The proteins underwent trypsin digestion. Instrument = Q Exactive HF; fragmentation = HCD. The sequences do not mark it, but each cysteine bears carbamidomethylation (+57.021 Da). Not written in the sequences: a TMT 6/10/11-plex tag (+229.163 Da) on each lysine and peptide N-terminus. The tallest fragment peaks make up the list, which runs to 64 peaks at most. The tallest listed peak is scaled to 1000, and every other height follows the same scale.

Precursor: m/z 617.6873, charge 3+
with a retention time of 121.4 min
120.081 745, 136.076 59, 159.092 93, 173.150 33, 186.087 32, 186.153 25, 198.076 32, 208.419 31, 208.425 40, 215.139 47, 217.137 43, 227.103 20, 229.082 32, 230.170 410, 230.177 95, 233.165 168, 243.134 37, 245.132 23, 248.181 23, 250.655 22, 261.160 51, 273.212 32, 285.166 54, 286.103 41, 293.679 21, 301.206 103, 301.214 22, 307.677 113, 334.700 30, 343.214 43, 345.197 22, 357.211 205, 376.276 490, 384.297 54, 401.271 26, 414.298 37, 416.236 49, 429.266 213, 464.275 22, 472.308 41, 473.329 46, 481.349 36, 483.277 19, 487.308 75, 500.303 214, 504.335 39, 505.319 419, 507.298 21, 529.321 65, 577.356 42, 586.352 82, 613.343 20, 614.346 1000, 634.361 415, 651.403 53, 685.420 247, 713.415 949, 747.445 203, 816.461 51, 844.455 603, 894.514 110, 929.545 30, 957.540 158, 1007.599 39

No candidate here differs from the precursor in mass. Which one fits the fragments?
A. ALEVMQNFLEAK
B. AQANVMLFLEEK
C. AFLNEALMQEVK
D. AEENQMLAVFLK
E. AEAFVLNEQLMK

AQANVMLFLEEK (B). How many b and y ions does each candidate match? 3 for A, 13 for B, 2 for C, 2 for D and 2 for E.

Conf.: confident
Identified fragments: [(614.35, "b4"), (713.42, "b5"), (120.08, "imm. F"), (844.46, "b6"), (376.28, "y1"), (505.32, "y2"), (634.36, "y3"), (230.17, "cleaved tag"), (685.42, "a5"), (500.30, "b3"), (429.27, "b2"), (747.45, "y4"), (233.17, "internal-LF-CO"), (957.54, "b7"), (894.51, "y5"), (301.21, "b1"), (586.35, "a4"), (487.31, "y2-H2O"), (816.46, "a6"), (261.16, "internal-LF"), (215.14, "internal-LE-CO"), (217.14, "internal-ML-CO"), (472.31, "a3"), (1007.60, "y6"), (243.13, "internal-LE"), (273.21, "a1"), (186.09, "internal-AN"), (929.55, "a7"), (401.27, "a2"), (245.13, "internal-ML"), (483.28, "b3-NH3")]